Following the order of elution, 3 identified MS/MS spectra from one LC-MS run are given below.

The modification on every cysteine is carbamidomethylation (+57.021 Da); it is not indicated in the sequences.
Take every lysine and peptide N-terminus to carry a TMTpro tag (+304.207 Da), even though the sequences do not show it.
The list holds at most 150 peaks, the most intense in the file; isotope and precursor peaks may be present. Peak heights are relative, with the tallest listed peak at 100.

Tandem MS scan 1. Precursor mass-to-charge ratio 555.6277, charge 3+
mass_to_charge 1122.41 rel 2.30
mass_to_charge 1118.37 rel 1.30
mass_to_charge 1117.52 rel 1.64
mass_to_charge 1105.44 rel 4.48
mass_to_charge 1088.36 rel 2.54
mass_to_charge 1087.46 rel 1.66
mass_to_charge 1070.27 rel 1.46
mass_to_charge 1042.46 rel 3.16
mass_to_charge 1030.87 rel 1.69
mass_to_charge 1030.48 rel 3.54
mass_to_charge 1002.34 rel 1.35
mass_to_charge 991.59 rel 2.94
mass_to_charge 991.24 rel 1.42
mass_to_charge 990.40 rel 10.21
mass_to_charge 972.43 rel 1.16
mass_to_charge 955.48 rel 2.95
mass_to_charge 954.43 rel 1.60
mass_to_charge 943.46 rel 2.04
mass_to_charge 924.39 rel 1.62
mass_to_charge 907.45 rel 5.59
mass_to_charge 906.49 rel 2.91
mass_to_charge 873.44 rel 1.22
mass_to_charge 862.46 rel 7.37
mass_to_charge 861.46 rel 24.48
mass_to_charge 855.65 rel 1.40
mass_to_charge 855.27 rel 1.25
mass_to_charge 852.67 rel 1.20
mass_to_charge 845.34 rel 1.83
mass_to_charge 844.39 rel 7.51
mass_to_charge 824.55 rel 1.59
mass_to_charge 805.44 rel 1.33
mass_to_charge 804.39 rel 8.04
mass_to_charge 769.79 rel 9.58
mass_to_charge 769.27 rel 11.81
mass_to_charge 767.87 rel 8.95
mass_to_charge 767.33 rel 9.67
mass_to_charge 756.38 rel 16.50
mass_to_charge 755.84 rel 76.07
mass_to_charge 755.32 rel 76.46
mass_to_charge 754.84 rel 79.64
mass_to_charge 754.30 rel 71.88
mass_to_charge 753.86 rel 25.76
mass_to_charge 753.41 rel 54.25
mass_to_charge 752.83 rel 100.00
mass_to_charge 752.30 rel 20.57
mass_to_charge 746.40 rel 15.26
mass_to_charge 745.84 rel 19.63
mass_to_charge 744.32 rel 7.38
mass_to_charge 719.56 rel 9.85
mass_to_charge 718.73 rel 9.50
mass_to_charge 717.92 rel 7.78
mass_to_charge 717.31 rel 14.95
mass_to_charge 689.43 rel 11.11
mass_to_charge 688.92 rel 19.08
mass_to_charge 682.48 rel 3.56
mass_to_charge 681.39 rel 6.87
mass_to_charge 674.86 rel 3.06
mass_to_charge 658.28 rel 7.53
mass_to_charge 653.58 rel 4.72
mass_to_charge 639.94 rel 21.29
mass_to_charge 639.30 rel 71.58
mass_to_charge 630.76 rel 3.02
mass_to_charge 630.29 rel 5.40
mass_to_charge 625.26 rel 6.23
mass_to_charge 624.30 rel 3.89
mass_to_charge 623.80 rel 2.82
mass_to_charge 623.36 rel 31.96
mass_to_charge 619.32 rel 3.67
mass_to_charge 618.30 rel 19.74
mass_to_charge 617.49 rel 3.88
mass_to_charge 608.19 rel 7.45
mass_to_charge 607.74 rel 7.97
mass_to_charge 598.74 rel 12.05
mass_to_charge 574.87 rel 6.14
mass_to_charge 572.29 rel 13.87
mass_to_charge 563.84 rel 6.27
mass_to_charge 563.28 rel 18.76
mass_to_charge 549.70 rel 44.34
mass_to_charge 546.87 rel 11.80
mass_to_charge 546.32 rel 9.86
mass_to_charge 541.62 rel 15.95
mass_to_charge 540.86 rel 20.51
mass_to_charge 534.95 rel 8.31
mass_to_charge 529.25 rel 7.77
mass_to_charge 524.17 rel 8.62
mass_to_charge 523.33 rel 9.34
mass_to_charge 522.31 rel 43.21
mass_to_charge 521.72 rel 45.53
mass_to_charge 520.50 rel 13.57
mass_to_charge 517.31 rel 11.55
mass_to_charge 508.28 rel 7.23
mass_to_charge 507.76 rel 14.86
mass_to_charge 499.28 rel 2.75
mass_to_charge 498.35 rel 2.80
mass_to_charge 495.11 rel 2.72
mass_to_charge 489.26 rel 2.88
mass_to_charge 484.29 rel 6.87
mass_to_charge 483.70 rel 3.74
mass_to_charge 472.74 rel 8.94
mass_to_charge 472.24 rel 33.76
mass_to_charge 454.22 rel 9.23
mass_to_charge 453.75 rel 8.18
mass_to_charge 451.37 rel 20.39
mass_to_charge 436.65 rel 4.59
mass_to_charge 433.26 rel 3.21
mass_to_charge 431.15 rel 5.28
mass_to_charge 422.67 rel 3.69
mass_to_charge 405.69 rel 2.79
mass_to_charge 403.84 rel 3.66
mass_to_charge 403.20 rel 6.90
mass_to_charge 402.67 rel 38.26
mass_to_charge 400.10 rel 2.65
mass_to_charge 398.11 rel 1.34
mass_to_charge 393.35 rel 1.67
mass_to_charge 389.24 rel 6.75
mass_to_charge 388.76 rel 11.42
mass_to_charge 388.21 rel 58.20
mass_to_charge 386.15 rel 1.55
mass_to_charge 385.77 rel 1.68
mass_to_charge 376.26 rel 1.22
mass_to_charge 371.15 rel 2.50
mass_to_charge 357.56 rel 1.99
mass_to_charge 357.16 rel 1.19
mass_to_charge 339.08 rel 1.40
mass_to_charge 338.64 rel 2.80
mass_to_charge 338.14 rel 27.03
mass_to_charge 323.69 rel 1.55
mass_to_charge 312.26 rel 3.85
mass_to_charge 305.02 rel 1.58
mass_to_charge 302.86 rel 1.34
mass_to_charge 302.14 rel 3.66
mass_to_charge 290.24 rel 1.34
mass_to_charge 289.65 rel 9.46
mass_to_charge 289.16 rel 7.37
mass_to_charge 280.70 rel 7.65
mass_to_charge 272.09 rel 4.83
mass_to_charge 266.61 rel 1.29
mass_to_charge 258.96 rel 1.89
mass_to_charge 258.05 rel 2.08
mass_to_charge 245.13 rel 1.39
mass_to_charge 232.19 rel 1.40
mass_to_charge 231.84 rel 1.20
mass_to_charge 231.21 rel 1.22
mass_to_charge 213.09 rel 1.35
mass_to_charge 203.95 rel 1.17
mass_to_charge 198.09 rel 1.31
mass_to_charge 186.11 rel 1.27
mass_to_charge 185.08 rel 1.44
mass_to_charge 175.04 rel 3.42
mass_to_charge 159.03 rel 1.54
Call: VRDEGWTEVGGR [almost certain]
Peak assignments: 175.04 (y1) | 289.16 (y3) | 338.14 (b3²⁺) | 388.21 (y4) | 402.67 (y7²⁺ or b4²⁺) | 517.31 (y5) | 549.70 (precursor-H2O³⁺) | 574.87 (b7²⁺) | 618.30 (y6) | 619.32 (y6+i) | 639.30 (b8²⁺) | 688.92 (b9²⁺) | 717.31 (b10²⁺) | 745.84 (b11²⁺) | 804.39 (y7 or b4) | 861.46 (y8 or b5) | 990.40 (y9) | 991.24 (y9+i) | 1105.44 (y10)

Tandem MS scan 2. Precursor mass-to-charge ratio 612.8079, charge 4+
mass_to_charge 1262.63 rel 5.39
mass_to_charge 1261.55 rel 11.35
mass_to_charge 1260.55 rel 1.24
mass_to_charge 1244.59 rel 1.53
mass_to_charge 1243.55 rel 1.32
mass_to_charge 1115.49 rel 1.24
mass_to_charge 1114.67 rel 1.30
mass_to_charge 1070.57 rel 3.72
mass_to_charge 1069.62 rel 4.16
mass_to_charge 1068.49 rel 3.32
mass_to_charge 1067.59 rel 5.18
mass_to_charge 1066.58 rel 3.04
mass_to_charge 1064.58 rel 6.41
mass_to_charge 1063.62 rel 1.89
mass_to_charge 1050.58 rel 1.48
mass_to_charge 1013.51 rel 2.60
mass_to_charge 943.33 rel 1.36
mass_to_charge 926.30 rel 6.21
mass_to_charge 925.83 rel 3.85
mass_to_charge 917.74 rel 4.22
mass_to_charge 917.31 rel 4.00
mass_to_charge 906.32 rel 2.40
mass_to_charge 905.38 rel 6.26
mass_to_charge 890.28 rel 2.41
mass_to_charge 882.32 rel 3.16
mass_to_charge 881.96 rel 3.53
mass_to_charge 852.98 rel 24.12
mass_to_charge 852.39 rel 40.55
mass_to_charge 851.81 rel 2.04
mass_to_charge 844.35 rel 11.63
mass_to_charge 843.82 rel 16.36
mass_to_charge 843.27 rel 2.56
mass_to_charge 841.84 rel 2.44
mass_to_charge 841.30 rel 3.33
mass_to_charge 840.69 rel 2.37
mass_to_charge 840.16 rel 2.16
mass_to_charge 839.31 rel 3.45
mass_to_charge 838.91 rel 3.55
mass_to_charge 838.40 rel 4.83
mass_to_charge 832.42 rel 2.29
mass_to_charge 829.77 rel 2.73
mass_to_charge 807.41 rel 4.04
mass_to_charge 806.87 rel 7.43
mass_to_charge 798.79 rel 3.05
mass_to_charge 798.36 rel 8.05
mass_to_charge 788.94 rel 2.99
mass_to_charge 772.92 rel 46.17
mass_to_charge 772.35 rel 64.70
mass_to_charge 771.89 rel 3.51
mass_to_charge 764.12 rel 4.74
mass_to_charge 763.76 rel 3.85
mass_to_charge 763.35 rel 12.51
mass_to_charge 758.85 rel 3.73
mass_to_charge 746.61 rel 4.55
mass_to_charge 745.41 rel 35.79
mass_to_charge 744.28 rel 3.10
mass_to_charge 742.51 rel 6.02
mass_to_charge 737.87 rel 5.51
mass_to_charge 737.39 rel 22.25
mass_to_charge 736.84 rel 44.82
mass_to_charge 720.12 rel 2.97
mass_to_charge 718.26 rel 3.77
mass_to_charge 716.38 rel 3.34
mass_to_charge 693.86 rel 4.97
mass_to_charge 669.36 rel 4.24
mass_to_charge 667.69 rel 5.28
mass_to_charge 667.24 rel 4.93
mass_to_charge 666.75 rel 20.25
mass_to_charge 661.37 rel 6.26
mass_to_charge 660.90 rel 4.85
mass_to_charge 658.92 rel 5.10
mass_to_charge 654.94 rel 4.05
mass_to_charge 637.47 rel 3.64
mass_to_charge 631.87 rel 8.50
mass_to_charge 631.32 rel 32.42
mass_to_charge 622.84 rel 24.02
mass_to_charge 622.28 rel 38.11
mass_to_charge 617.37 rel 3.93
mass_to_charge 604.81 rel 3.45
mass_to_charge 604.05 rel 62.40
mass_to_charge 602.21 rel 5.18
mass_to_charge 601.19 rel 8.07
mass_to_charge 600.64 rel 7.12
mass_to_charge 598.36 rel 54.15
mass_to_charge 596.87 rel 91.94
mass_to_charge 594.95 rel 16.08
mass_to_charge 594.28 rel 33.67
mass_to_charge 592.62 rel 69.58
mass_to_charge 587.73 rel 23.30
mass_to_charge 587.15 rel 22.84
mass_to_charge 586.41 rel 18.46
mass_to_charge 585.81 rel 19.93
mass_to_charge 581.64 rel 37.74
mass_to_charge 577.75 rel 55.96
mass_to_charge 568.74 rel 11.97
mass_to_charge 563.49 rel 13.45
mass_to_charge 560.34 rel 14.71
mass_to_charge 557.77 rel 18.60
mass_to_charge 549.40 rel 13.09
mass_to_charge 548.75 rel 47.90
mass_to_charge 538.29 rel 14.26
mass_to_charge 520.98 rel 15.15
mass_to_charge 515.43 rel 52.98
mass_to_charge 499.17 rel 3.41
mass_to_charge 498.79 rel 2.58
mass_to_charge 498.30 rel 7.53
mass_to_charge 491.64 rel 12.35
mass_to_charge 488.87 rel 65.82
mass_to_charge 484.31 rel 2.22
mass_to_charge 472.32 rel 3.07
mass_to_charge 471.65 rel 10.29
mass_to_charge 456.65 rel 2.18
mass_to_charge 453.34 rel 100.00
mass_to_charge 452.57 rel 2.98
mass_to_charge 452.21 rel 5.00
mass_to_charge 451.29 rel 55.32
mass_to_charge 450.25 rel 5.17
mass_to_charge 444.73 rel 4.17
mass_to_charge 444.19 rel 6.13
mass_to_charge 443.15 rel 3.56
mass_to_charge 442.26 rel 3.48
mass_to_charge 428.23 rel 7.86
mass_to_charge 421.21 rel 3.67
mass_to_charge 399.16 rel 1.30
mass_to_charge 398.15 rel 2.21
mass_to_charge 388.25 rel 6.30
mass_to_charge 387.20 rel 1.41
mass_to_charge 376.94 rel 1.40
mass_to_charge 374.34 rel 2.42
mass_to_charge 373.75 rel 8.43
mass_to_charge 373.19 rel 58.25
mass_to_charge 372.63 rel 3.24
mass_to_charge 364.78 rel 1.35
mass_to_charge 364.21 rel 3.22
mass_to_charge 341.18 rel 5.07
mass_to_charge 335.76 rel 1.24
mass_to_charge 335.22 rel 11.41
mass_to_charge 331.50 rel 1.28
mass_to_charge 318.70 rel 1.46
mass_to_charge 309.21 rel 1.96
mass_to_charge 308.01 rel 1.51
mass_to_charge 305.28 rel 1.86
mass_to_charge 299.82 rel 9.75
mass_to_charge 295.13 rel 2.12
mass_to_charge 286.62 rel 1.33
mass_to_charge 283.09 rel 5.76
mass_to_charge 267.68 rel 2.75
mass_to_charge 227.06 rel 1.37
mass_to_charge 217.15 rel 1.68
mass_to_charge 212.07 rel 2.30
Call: HVQWSATFPNACM[Oxidation]M[Oxidation]K [almost certain]
Peak assignments: 299.82 (y2²⁺) | 335.22 (b3²⁺) | 373.19 (y3²⁺) | 442.26 (b1) | 451.29 (y1) | 452.21 (y1+i) | 453.34 (y4²⁺) | 471.65 (b5²⁺) | 488.87 (y5²⁺) | 548.75 (b7-H2O²⁺) | 557.77 (b7²⁺) | 594.28 (y7²⁺) | 598.36 (y2) | 631.32 (b8²⁺) | 669.36 (b3) | 736.84 (b10²⁺) | 745.41 (y3) | 763.35 (b11-H2O²⁺) | 772.35 (b11²⁺) | 852.39 (b12²⁺) | 905.38 (y4) | 906.32 (y4+i) | 1013.51 (b6) | 1261.55 (b8) | 1262.63 (b8+i)

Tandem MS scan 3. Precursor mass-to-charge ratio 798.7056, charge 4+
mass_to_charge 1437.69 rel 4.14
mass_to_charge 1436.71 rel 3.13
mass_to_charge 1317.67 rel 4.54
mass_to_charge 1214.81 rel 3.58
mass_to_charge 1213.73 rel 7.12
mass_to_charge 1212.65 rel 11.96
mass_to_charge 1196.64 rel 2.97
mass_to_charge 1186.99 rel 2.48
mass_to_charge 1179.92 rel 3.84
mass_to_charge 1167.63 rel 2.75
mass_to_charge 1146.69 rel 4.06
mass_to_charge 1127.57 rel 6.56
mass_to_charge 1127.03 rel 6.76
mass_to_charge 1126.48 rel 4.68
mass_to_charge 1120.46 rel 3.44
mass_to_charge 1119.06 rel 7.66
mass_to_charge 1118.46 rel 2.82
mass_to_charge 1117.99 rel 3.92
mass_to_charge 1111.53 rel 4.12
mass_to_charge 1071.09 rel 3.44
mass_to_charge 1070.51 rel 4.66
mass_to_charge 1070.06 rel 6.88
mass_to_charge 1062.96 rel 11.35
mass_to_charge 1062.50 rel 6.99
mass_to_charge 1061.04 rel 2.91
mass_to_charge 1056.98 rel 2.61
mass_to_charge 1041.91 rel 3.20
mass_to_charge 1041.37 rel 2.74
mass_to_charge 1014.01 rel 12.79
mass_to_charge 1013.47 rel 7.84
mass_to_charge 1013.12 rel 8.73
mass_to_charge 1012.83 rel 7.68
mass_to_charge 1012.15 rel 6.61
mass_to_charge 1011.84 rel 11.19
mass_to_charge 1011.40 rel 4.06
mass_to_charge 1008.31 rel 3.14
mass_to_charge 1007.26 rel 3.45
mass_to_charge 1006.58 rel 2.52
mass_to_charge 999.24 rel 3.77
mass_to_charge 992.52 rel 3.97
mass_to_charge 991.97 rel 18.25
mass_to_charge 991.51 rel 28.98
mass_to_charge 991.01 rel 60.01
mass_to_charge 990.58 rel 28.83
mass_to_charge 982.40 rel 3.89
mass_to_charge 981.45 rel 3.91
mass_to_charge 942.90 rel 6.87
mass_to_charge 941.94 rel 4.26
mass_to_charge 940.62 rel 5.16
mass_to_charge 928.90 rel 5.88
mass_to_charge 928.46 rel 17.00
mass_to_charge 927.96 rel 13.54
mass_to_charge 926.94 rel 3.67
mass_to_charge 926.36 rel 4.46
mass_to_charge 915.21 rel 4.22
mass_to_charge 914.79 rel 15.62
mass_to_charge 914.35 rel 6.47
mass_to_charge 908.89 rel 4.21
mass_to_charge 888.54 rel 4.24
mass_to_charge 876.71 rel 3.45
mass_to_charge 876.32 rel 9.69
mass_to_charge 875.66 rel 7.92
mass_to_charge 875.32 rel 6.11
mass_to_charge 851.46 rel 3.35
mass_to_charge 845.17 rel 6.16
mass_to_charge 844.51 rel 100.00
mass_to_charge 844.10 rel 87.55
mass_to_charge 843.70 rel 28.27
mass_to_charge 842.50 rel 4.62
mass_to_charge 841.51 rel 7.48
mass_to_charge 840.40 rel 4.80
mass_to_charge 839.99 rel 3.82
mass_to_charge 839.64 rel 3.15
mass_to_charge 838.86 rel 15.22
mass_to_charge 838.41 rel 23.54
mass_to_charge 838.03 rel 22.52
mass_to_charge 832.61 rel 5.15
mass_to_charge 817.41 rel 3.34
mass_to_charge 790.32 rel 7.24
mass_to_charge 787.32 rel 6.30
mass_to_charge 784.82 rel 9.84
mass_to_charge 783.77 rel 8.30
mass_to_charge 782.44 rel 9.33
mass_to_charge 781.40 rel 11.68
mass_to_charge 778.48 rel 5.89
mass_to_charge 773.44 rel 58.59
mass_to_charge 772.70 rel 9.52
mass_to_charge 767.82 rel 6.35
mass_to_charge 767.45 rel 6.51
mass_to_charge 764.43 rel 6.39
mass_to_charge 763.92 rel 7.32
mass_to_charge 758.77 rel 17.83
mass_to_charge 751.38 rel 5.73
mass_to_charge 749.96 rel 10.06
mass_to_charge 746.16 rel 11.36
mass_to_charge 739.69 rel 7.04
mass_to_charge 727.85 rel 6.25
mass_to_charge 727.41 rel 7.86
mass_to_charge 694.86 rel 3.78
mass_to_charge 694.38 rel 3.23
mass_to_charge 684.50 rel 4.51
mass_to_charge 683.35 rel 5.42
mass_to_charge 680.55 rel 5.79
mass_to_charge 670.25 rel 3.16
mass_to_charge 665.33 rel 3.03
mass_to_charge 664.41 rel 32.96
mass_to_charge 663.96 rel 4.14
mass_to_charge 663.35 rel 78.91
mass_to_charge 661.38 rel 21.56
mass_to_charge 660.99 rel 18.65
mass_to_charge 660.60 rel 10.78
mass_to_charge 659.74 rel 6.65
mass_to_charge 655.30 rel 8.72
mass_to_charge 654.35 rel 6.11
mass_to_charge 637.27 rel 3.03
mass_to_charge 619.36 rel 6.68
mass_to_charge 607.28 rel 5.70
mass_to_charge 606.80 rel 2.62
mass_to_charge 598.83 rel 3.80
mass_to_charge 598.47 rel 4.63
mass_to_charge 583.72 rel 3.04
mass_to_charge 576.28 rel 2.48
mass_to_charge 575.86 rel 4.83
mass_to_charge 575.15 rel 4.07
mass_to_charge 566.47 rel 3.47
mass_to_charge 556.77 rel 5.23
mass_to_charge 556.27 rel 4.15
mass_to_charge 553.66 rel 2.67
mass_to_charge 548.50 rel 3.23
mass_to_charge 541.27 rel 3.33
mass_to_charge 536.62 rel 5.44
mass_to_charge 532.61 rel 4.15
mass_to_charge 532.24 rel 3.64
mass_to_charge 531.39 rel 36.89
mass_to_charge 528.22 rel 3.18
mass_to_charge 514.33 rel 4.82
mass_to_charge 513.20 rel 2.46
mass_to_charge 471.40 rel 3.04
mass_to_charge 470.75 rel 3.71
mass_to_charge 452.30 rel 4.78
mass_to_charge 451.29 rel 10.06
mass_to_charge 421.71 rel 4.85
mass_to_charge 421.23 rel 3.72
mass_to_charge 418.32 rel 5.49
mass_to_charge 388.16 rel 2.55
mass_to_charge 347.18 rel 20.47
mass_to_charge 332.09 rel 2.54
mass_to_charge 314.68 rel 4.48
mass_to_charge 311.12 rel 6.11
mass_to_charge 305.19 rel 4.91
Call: LLPVNVNGTPGFAHYKPDPDK [almost certain]
Peak assignments: 418.32 (b1) | 451.29 (y1) | 531.39 (b2) | 532.24 (b2+i) | 655.30 (b10²⁺) | 660.99 (y12³⁺) | 663.35 (y3) | 727.41 (b4) | 773.44 (b16³⁺) | 778.48 (y4) | 841.51 (b5) | 842.50 (b5+i) | 844.10 (b18³⁺) | 876.32 (b19³⁺) | 914.79 (b20³⁺) | 940.62 (b6) | 991.01 (y12²⁺) | 1212.65 (b9) | 1213.73 (b9+i)

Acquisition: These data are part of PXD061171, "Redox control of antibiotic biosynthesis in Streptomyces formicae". Organism of origin: Streptomyces formicae. The sample: material: whole-cell biomass; medium: SFM agar; time: 5 days growth. The digestion used trypsin. Instrument: Orbitrap Eclipse (fragmentation by CID). Fragment tolerance: 0.5 m/z.